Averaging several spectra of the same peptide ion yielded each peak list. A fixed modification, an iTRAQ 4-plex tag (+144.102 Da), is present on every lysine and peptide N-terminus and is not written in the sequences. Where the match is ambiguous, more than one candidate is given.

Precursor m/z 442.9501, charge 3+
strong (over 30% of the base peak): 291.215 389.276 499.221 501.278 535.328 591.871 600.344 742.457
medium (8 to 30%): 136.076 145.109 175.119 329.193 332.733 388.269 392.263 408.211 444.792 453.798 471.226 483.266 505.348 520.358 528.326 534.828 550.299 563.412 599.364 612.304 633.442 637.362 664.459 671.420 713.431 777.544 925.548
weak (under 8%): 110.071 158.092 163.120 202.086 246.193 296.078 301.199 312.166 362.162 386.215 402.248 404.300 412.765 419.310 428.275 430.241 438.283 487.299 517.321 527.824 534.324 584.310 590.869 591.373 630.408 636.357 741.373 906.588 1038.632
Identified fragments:
immonium Y 136.076
cleaved tag 145.109
y1 291.215
y3^2 332.733
y4^2 389.276
y5-H2O^2 444.792
y5^2 453.798
y6^2 535.328
b3 550.299
y2 563.412
y3 664.459
y4 777.544
y5 906.588
Best hit: IYEITKK
Certainty: secure
Intensity explained: 34%

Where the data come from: Sample from Plasmodium falciparum. Fragmented by HCD.